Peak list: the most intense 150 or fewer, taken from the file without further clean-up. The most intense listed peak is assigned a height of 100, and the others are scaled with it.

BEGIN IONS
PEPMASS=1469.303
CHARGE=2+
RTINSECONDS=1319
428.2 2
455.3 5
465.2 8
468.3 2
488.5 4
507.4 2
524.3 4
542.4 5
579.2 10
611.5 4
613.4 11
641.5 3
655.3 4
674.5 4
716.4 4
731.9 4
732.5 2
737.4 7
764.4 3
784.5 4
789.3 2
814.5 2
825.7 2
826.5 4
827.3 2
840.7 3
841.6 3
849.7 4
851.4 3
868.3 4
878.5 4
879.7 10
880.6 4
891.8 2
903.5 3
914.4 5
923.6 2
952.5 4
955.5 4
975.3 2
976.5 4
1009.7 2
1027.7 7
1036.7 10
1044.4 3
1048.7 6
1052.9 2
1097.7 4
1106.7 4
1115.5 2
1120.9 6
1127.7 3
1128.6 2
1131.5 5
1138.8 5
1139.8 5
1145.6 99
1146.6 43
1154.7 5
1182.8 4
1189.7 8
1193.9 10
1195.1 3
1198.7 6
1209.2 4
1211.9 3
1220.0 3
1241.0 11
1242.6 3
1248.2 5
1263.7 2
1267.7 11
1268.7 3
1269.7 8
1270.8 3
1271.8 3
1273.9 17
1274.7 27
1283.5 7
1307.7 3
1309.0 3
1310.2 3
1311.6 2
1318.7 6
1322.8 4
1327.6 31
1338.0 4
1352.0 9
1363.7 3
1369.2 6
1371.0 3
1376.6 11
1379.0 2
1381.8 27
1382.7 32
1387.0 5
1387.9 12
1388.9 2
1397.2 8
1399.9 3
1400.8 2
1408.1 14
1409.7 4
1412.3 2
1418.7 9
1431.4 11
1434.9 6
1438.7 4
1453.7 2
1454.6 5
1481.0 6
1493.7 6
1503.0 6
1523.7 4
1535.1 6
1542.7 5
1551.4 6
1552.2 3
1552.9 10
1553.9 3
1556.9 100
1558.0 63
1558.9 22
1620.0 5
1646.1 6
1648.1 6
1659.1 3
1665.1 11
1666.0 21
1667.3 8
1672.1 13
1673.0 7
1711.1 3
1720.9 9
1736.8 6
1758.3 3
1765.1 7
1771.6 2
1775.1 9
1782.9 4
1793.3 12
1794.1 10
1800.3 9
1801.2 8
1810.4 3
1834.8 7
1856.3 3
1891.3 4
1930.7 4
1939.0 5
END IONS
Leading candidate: GIDKQGALLLEQDGIIKPWMGGEISLR
Reliability: very likely
Modified residues: none
Chemical formula: C131H217N35O39S
Calculated mass: 2936.5794 Da
Share of listed intensity explained: 41%
Bonds covered: 11 of 26
From protein: Bifunctional ligase/repressor BirA (birA, P06709)
Location: 291-317
Species: Escherichia coli
Fragment assignments:
  488.5 y(4)+
  542.4 b(5)+
  674.5 y(6)+
  879.7 b(9)-NH3+
  880.6 b(9)-NH3+ M+1
  1009.7 b(10)+
  1048.7 y(9)+
  1120.9 b(11)-H2O+
  1138.8 b(11)+
  1145.6 y(10)+
  1146.6 y(10)+ M+1
  1273.9 y(11)+
  1381.8 b(13)+
  1387.0 y(12)+
  1556.9 y(14)+
  1558.0 y(14)+ M+1
  1648.1 b(16)-NH3+
  1665.1 b(16)+
  1672.1 y(15)+
  1673.0 y(15)+ M+1
  1775.1 b(17)-H2O+
  1793.3 b(17)+
  1794.1 b(17)+ M+1
  1800.3 y(16)+
  1801.2 y(16)+ M+1

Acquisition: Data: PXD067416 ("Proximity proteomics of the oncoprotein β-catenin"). Organism of origin: Homo sapiens. Recorded for this sample: strain: HEK293T; material: cells, streptavidin pull-down of biotinylated proteins; genotype: BioID-CTNNB1 fusion, transient; treatment: biotin; dose: 50 µM biotin; time: 18 h biotin labelling; medium: DMEM with 10% fetal bovine serum. Proteolytic enzyme: trypsin. Instrument = LTQ Orbitrap Velos; fragmentation = CID. Low-resolution MS/MS; allow 0.5 m/z on fragment masses.